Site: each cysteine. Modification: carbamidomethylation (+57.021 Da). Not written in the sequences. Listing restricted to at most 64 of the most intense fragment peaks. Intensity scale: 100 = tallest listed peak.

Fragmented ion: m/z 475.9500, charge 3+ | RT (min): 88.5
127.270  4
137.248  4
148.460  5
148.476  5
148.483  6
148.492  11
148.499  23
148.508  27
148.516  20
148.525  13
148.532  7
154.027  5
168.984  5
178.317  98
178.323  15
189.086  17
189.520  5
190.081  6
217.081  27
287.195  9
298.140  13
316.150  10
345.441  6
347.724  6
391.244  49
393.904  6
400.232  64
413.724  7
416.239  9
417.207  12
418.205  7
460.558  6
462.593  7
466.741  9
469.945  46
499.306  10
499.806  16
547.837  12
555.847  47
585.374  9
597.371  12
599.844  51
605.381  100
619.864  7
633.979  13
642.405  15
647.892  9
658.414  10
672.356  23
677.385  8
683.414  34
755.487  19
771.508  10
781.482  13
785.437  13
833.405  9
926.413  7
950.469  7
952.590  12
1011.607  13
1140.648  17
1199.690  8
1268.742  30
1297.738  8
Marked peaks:
  771.508 y(6)
  499.306 y(8)^2
  555.847 y(9)^2
  605.381 y(10)^2
  287.195 z(2)
  416.239 z(3)
  642.405 z(5)
  755.487 z(6)
  547.837 z(9)^2
  597.371 z(10)^2
  647.892 z(11)^2
  217.081 b(2)
  316.150 b(3)
  672.356 c(6)
  785.437 c(7)
  1011.607 c(9)
  1140.648 c(10)
  1268.742 c(11)
  298.140 b(3)-H2O
  189.086 a(2)
  469.945 precursor-H2O^3
Possible peptides:
1. DTVLPEIIIEKR (confidence 50%)
2. DTVLPEILIEKR (confidence 50%)

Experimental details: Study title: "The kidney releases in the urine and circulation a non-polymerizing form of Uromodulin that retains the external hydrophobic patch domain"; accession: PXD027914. Recorded for this sample: organism: Homo sapiens; method: Orbitrap Fusion Lumos, trypsin digest, EThcD. Proteins were subjected to digestion with trypsin. The fragmentation method was EThcD.